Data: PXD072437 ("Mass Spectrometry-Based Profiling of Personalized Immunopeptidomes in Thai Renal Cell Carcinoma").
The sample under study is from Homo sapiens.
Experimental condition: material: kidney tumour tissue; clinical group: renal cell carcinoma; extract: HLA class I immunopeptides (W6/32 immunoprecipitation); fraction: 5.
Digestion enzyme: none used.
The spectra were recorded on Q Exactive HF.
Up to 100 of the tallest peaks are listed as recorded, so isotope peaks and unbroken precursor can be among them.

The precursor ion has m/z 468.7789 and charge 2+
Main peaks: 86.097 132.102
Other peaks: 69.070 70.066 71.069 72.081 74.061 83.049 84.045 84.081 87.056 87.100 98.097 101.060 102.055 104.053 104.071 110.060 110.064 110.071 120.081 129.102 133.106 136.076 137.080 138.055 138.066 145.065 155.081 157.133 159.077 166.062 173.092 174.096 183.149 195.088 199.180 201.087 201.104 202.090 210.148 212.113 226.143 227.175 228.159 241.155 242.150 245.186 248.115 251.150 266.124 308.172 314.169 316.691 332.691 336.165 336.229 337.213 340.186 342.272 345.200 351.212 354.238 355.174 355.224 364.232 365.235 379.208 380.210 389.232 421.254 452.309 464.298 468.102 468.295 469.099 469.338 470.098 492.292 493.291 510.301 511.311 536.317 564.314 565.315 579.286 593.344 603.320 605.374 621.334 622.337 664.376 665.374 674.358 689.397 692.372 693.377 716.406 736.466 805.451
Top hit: AELLHGALL
Confidence in the match: firm
Other contenders: none found
Modified residues: none | Molecular formula: C43H73N11O12 | Monoisotopic mass: 935.5440 Da | Precursor error: -0.8 ppm | Protein: Seizure 6-like protein 2 (SEZ6L2, Q6UXD5) | Precursor neutral mass: 935.543 Da | Order not shown by the fragments: A1-E2
Fragment ions: 86.097 is imm. L/I, 132.102 is y(1), 173.092 is a(2), 110.071 is imm. H, 201.087 is b(2), 102.055 is imm. E, 692.372 is b(7), 266.124 is internal-HGA, 621.334 is b(6), 379.208 is internal-LHGA, 510.301 is y(5), 87.100 is imm. L/I isotope, 245.186 is y(2), 364.232 is internal-LLH, 664.376 is a(7), 314.169 is b(3), 693.377 is b(7) isotope, 84.045 is imm. E-18, 195.088 is internal-HG, 251.150 is internal-LH, 308.172 is internal-LHG, 603.320 is b(6)-18, 736.466 is y(7), 227.175 is y(2)-18, 805.451 is b(8), 622.337 is b(6) isotope, 665.374 is a(7) isotope, 536.317 is a(5), 421.254 is internal-LLHG, 564.314 is b(5), 674.358 is b(7)-18, 202.090 is b(2) isotope, 174.096 is a(2) isotope, 380.210 is internal-LHGA isotope, 365.235 is internal-LLH isotope, 242.150 is internal-GAL, 133.106 is y(1) isotope, 565.315 is b(5) isotope